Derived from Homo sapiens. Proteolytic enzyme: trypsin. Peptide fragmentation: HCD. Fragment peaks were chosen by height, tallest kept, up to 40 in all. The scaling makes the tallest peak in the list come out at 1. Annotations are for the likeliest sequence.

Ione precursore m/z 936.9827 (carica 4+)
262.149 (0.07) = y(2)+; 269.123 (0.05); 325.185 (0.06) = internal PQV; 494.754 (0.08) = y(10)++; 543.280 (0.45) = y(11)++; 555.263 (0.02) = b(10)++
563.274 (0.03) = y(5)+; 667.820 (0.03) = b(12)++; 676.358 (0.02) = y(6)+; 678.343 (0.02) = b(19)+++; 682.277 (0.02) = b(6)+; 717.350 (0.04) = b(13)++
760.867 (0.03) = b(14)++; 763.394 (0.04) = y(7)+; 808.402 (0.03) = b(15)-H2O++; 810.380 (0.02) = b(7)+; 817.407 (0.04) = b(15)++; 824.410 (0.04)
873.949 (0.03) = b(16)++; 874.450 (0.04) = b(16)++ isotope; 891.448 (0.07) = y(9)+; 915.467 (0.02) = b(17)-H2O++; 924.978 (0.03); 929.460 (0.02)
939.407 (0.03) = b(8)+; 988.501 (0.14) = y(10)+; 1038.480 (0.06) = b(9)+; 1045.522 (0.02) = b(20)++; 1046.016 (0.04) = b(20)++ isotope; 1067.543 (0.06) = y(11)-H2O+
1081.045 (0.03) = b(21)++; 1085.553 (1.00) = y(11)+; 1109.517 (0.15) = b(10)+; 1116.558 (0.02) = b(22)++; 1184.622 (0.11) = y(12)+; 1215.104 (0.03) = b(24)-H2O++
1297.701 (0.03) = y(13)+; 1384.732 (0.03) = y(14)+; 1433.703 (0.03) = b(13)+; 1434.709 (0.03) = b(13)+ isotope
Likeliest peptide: AETEHNKEVAPQVSLLTQGGAAQSLVPPGASLATESR with an M+1 precursor
Match probability: 0.90
Mods: none
Formula: C159H263N47O57
Intensity explained: 96%
Cleavages seen: 24 of 36
From protein: A-kinase anchor protein 13 (AKAP13, Q12802)
Protein positions: 993-1029
Taxon: Homo sapiens
Measured neutral mass: 3743.902 Da (M+1 peak)
Order not fixed by the main ion series: A1-N6, P11-Q12, T17-G19, G29-A30, A33-E35, S36-R37